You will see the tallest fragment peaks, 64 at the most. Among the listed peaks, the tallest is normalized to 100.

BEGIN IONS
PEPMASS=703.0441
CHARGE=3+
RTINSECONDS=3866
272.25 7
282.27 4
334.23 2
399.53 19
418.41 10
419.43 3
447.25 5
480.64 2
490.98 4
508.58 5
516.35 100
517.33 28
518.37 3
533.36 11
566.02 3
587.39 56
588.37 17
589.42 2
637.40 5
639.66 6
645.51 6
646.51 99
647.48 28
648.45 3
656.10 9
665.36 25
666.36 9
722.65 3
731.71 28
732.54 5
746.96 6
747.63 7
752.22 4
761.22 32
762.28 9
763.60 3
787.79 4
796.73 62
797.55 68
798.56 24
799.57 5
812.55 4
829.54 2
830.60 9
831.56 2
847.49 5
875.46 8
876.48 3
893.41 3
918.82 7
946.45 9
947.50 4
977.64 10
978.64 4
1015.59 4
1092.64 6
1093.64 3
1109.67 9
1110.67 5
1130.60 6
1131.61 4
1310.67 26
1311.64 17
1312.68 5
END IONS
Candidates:
#1 (itraq8)-IDIPSFDW(diox)PIAPFPR (90%)
Theoretical neutral mass: 2106.1093 Da
Error: +0.6 ppm
Matched intensity: 79%
Source protein: 4-aminobutyrate aminotransferase, mitochondrial (Abat, P50554)
Residues: 236-250
Neutral mass: 2106.110 Da
Order not fixed by the main ion series: P4-S5, P9-I10, P12-F13, P14-R15
Explained peaks:
272.25 y2
399.53 y7(2+)
418.41 b1
508.58 y8(2+)
516.35 y4
517.33 y4 M+1
533.36 b2
566.02 y9(2+)
587.39 y5
588.37 y5 M+1
646.51 b3
647.48 b3 M+1
656.10 b8(2+)
731.71 y12(2+)
761.22 b10(2+)
796.73 b11(2+)
797.55 y7
798.56 y7 M+1
812.55 b5-H2O
830.60 b5
831.56 b5 M+1
977.64 b6
978.64 b6 M+1
1015.59 y8
1092.64 b7
1093.64 b7 M+1
1130.60 y9
1131.61 y9 M+1
1310.67 b8
1311.64 b8 M+1

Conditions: The sample derives from Rattus rattus. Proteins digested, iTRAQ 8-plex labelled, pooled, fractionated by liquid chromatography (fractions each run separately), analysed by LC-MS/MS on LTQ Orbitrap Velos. Conditions of this sample: material: INS-1E insulinoma cells; strain: INS-1E. The protease here was trypsin. The spectra come from LTQ Orbitrap Velos, and fragmentation was by CID. The fragment scans are low resolution (about ±0.5 m/z).